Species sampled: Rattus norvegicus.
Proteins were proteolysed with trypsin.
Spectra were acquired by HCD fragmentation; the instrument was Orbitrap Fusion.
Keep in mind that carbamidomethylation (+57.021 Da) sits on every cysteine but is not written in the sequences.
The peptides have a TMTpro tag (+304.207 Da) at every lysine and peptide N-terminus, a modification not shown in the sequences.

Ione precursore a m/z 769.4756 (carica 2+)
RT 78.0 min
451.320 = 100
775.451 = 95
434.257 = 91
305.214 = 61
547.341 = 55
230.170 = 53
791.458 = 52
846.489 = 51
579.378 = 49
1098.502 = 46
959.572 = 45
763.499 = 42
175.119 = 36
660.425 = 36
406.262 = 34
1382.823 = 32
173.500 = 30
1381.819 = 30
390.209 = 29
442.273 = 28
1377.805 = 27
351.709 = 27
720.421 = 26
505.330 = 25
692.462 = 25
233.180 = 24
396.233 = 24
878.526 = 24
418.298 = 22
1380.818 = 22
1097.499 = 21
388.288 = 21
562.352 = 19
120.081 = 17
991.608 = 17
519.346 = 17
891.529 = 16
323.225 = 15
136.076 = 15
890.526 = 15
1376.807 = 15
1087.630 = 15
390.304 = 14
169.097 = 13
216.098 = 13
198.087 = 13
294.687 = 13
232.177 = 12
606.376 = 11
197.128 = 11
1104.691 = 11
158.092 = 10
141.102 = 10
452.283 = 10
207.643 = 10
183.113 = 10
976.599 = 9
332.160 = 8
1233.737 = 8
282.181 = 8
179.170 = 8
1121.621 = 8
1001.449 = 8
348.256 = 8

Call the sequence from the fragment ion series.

Precursor record: m/z 769.4756 | charge 2+ | neutral mass 1536.937 Da.

From the C-terminus, the y series, with water plus one proton (19.018) as its origin:
y1 451.320: +432.302 = K(+304.21)
y2 579.378: +128.058 = Q
y3 692.462: +113.084 = L/I
y4 763.499: +71.037 = A
y5 878.526: +115.027 = D
y6 991.608: +113.082 = L/I
y7 1104.691: +113.083 = L/I
Mass difference, last y ion to MH+: 433.25 = E with the terminal +304.21

Reading from the N-terminal end, the b series starts at a proton (1.007):
b1 434.257: +433.250 = E with the terminal +304.21
b2 547.341: +113.084 = L/I
b3 660.425: +113.084 = L/I
b4 775.451: +115.026 = D
b5 846.489: +71.038 = A
b6 959.572: +113.083 = L/I
b7 1087.630: +128.058 = Q
From the last b ion up to MH+ less water: 432.30 = K(+304.21)

The spectrum matches EILDALQK, whose calculated mass is 1536.937 Da. The steps do not tell L from I, so the letters chosen there are not shown by the ladders.

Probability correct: 99%
Peaks accounted for: 305.214 -> whole tag; 406.262 -> a1; 434.257 -> b1; 451.320 -> y1; 519.346 -> a2; 547.341 -> b2; 562.352 -> y2-NH3; 579.378 -> y2; 660.425 -> b3; 692.462 -> y3; 763.499 -> y4; 775.451 -> b4; 846.489 -> b5; 878.526 -> y5; 959.572 -> b6; 991.608 -> y6; 1087.630 -> b7; 1104.691 -> y7